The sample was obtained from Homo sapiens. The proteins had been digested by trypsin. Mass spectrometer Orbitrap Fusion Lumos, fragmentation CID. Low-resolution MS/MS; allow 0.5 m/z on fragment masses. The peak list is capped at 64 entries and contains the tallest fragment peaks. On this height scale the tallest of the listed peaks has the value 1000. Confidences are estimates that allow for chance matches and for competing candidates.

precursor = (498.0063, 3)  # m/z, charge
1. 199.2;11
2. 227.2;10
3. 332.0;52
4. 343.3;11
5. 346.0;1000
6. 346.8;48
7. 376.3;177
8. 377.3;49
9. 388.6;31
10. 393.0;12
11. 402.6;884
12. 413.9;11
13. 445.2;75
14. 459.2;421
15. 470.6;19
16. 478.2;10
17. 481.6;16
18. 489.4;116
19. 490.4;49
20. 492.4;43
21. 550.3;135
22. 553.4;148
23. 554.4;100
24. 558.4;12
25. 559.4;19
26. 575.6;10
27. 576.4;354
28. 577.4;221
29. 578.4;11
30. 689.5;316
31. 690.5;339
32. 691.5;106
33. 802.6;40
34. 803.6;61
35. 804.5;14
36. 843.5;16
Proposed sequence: [TMT6plex]-IPLHIISIK[TMT6plex], probability 99%
Monoisotopic mass: 1490.9954 Da
Mass error: +1.1 ppm
Intensity explained: 86%
Source protein: Protein artemis (DCLRE1C, Q96SD1)
Protein positions: 280-288
Observed mass: 1490.997 Da
Residues whose order the peaks leave open: P2-L3
Fragment matches:
1. 199.2;11 = ?
2. 227.2;10 = ?
3. 332.0;52 = ?
4. 343.3;11 = b1
5. 346.0;1000 = b4 2+
6. 346.8;48 = ?
7. 376.3;177 = y1
8. 377.3;49 = y1 13C
9. 388.6;31 = ?
10. 393.0;12 = ?
11. 402.6;884 = b5 2+
12. 413.9;11 = ?
13. 445.2;75 = ?
14. 459.2;421 = b6 2+
15. 470.6;19 = ?
16. 478.2;10 = ?
17. 481.6;16 = ?
18. 489.4;116 = y2
19. 490.4;49 = y2 13C
20. 492.4;43 = precursor-H2O 3+
21. 550.3;135 = b8-H2O 2+ or b8-NH3 2+
22. 553.4;148 = b3
23. 554.4;100 = ?
24. 558.4;12 = ?
25. 559.4;19 = ?
26. 575.6;10 = ?
27. 576.4;354 = y3
28. 577.4;221 = ?
29. 578.4;11 = ?
30. 689.5;316 = y4
31. 690.5;339 = b4
32. 691.5;106 = b4 13C
33. 802.6;40 = y5
34. 803.6;61 = b5
35. 804.5;14 = b5 13C
36. 843.5;16 = ?